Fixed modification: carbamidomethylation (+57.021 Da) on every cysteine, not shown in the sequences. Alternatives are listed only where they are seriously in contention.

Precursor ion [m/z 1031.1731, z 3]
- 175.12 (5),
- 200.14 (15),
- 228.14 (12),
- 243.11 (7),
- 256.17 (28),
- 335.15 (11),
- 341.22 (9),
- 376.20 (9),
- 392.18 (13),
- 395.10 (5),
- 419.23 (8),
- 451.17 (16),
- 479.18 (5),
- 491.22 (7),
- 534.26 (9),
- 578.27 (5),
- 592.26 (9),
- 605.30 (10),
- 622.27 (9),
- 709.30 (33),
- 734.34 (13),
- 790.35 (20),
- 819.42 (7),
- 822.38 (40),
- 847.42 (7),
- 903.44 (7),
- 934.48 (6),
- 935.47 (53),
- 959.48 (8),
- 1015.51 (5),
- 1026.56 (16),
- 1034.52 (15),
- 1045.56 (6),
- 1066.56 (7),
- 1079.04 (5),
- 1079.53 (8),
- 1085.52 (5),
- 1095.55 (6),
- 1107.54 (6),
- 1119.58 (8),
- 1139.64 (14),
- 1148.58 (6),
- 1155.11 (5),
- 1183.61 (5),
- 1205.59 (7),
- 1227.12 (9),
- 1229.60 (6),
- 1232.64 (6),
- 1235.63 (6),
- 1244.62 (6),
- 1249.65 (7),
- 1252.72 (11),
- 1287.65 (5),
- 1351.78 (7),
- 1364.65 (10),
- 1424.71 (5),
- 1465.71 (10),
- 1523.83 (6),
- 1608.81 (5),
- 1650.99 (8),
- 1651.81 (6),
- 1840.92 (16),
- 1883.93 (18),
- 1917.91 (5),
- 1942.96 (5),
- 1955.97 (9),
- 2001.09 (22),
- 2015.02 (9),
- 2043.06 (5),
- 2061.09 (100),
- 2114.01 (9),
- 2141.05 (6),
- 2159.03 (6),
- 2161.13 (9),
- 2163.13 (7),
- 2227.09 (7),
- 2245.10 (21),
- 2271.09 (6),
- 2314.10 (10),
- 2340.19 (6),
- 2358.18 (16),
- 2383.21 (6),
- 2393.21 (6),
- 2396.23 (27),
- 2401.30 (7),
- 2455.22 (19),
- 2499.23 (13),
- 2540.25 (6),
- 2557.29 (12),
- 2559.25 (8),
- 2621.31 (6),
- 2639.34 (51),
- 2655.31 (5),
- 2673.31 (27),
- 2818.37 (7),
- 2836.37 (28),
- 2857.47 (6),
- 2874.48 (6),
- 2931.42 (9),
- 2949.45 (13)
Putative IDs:
  (carb)-VLYDAEISQIHQSVTDTNVILSMDNSR	fairly confident
Molecular formula: C130H211N37O48S | Precursor error: +1.5 ppm | Explained intensity: 41% | Bond coverage: 20 of 26 | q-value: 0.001 | Taxon: Homo sapiens | Neutral mass: 3090.497 Da | Residues whose order the peaks leave open: I10-Q12, S13-V14, D16-T17, N18-V19, N25-S26
Peak annotations: 175.12 y1+, 256.17 b2+, 376.20 y3+, 392.18 internal LYD, 419.23 b3+, 479.18 internal YDAE, 491.22 y4+, 534.26 b4+, 605.30 b5+, 622.27 y5+, 709.30 y6+, 734.34 b6+, 822.38 y7+, 847.42 b7+, 935.47 y8+, 1015.51 y18++, 1079.04 b19++, 1079.53 y19++, 1148.58 y10+, 1183.61 b21-NH3++, 1227.12 b22-NH3++, 1235.63 b22++, 1364.65 y12+, 1465.71 y13+, 1608.81 b14-H2O+, 1651.81 y15+, 2141.05 y19-NH3+, 2227.09 y20-H2O+, 2245.10 y20+, 2340.19 y21-H2O+, 2358.18 y21+, 2383.21 b21+, 2540.25 y23-H2O+, 2655.31 y24-H2O+, 2673.31 y24+, 2818.37 y25-H2O+, 2836.37 y25+, 2931.42 y26-H2O+, 2949.45 y26+

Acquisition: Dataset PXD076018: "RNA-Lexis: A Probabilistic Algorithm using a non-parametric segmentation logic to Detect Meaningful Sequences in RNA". Biological source: Homo sapiens. Digestion enzyme: trypsin. Instrument | Orbitrap Exploris 480. Peaks come from MaxQuant's processed lists, in which most multiply charged fragments are given as 1+.